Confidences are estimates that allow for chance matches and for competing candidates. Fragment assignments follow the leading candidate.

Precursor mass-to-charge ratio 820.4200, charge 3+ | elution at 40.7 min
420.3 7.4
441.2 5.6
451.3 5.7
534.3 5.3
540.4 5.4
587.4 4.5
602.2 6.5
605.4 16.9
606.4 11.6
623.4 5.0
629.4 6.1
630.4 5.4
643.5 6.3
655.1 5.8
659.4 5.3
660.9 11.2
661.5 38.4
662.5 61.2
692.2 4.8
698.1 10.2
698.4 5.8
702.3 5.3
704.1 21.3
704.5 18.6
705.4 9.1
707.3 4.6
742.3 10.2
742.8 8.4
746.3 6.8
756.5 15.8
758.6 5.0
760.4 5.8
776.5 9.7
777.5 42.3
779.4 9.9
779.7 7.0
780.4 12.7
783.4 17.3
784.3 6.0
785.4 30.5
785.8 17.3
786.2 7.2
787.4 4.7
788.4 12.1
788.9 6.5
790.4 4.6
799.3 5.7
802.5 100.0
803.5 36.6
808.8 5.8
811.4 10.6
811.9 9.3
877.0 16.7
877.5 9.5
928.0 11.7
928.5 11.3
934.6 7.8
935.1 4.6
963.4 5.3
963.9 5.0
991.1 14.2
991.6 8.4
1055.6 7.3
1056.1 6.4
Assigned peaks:
y6: 707.3
y13²⁺: 928.0
b2 +TK(tmtpro): 534.3
b3 +A: 605.4
b4 +P: 702.3
b9²⁺: 660.9
b10²⁺ +K(tmtpro): 877.0
b11²⁺ +D: 934.6
b12²⁺ +L: 991.1
b13²⁺ +E: 1055.6
b14³⁺ +D: 742.8
b15³⁺ +E: 785.4
a5: 802.5
Candidate sequences:
* TK(tmtpro)APQDVEM(ox)K(tmtpro)DLEDES: 80%
* something unlisted: 20%
Measured neutral mass: 2458.238 Da

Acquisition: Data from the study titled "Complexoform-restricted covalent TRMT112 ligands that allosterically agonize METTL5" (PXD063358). Taxon: Homo sapiens. Experimental condition: strain: Ramos; material: cells; extract: streptavidin enrichment of probe-labelled proteins (protein-directed ABPP); method: TMT multiplex, MS3, Orbitrap; multiplexed conditions: DMSO or competitors FWG-1A, FWG-1B, FWG-2A, FWG-2B (50 µM, 3 h) followed by alkyne probes FWG-3A, FWG-3B, FWG-4A, FWG-4B (10 µM, 1 h); fraction: 03. Digestion: trypsin. The peptide ions were fragmented by CID. Fragment m/z values are accurate only to about 0.5.